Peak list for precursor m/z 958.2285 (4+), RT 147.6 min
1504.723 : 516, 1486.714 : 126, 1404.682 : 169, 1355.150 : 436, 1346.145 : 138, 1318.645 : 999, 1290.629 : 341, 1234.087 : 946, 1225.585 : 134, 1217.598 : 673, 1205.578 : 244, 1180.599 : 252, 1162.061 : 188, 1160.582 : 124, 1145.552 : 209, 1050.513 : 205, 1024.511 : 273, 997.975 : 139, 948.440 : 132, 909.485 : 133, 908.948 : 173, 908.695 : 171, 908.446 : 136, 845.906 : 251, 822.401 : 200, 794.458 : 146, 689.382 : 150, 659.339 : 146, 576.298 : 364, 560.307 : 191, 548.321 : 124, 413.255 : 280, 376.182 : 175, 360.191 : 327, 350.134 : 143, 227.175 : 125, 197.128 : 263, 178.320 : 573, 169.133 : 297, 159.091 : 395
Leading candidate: LSPVYLADYVELGSGTGIVHC[Carbamidomethyl]SPAYGVDDFVIC[Carbamidomethyl]KK
Confidence: 90%
Modified residues: carbamidomethylation on C21 and carbamidomethylation on C33 | Theoretical neutral mass: 3828.8743 Da | Precursor error: +2.8 ppm | Explained intensity: 42% | Measured neutral mass: 3828.885 Da | Order not fixed by the main ion series: L1-Y5, L6-Y9, G15-I18, H20-Y25, G26-V27, F30-V31, I32-K35
Ion assignments: 350.134 (internal ADY) | 360.191 (internal PVY) | 548.321 (y4) | 560.307 (b5) | 659.339 (internal PVYLAD) | 794.458 (y6) | 909.485 (y7) | 948.440 (y16(2+)) | 997.975 (y17(2+)) | 1024.511 (y8) | 1162.061 (y21(2+)) | 1180.599 (y10) | 1205.578 (y22(2+)) | 1225.585 (y23-NH3(2+)) | 1234.087 (y23(2+)) | 1290.629 (y24(2+)) | 1346.145 (y25-H2O(2+)) | 1355.150 (y25(2+)) | 1404.682 (y26(2+))

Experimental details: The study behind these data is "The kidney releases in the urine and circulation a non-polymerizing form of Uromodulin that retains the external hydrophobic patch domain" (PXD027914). Sample conditions: organism: Homo sapiens; method: Orbitrap Fusion Lumos, trypsin digest, EThcD. The enzyme used for digestion was trypsin. Ion dissociation was performed by HCD.